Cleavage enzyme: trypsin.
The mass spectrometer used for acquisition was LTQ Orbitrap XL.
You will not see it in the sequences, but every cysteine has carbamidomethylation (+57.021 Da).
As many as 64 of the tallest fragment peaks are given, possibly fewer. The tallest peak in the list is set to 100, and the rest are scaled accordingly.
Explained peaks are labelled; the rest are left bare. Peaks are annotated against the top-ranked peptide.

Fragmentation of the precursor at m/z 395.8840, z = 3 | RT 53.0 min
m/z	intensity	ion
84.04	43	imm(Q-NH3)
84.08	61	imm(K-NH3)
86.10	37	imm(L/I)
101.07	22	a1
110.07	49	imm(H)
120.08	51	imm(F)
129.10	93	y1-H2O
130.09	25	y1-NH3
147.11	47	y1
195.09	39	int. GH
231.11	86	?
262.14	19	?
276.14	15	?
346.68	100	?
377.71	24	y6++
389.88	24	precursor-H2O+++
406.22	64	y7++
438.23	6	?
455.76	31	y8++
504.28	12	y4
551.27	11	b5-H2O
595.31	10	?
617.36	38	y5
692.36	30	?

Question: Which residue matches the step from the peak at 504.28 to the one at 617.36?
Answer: A difference of 113.08 is observed; it matches leucine or isoleucine (L/I), residue mass 113.08.

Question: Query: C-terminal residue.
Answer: The residue is lysine (K).

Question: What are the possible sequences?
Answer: QFVGHLQTQK
Probability correct: 0.99

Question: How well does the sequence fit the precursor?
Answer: Error 0.0 ppm vs. calculated m/z 395.8840.